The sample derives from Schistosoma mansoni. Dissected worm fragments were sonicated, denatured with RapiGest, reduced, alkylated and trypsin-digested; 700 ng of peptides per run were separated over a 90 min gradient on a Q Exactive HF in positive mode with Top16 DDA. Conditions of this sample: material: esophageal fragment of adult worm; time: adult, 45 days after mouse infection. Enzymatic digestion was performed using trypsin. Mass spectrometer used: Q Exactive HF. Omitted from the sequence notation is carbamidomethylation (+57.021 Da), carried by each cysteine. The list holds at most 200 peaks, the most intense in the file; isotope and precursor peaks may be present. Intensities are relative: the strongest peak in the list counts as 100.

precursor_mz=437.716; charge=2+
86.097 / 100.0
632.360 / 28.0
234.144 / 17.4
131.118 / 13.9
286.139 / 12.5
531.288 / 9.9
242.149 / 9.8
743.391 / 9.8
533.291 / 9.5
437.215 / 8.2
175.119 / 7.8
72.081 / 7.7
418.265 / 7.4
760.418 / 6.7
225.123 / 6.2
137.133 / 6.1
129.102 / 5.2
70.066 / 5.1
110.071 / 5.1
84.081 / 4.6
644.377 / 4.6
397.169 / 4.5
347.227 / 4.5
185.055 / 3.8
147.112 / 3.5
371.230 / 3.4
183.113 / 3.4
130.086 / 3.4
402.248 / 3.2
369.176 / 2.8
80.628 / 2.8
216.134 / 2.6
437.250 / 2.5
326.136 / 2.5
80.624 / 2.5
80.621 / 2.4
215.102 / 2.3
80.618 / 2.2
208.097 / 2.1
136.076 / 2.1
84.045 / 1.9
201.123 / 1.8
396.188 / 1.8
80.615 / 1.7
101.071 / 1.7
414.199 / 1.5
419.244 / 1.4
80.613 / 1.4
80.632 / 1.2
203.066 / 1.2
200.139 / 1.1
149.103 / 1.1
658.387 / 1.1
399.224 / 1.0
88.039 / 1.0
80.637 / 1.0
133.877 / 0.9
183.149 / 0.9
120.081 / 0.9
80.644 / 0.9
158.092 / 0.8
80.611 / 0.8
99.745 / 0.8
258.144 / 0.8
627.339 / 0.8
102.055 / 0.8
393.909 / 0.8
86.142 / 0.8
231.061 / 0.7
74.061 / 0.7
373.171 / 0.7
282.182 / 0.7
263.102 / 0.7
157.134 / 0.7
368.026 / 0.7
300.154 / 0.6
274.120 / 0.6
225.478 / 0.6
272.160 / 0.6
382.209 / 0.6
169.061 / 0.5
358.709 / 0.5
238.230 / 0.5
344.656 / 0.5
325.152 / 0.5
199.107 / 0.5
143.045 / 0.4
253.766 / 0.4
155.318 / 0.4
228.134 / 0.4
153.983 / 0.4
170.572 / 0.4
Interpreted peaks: y1 +R = 175.12, y3 +NI = 402.25, y4 +E = 531.29, y5 +I = 644.38, b2 +DD = 231.06, y1-17 = 158.09, y5-17 = 627.34, b3-18 = 326.14, a1 = 88.04, a2 = 203.07, imm(E-18) = 84.05, imm(L/I) = 86.10, imm(E) = 102.06
Match: DDIENIR
ID confidence: 0.85
Runners-up: VDEENLR (0.10)
The fragments do not clearly separate these candidates.
Modified residues: none | Calculated mass: 873.4192 Da | Intensity explained: 35% | Bond coverage: 4 of 6 | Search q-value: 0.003 | Neutral mass: 873.417 Da
Apparently also in the isolation window: IQVDAISK (2+, m/z 437.25): y1 = 147.11, y2 = 234.14, b2 = 242.15, y3 = 347.23, y4 = 418.27, y5 = 533.29, y6 = 632.36, y7 = 760.42